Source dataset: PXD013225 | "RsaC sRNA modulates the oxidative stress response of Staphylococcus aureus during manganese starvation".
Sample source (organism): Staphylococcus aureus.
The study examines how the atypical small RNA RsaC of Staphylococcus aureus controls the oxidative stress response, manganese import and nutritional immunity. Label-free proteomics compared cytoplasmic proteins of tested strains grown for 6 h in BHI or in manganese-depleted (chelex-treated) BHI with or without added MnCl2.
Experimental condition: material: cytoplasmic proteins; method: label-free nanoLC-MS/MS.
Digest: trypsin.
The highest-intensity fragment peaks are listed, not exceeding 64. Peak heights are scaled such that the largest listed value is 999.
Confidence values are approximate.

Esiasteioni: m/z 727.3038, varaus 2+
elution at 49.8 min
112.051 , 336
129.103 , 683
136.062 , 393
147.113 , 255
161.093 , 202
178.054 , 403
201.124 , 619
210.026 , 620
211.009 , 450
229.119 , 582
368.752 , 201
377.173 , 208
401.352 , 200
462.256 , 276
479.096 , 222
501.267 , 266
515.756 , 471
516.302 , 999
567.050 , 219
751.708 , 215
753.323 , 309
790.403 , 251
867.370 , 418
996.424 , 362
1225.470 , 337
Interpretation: VENDENC[Carbamidomethyl]MESVK
Assignment confidence: 99%
Elemental formula: C56H92N16O25S2
Monoisotopic mass: 1452.5861 Da
Precursor error: +4.8 ppm
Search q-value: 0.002
Stretches of unproven order: V1-E2, N3-D4, C7-M8, E9-V11
Fragment matches: y1 = 147.113 | y4 = 462.256 | y6 = 753.323 | y6++ = 377.173 | y7 = 867.370 | y8 = 996.424 | y10 = 1225.470 | b2 = 229.119 | y1-H2O = 129.103 | a2 = 201.124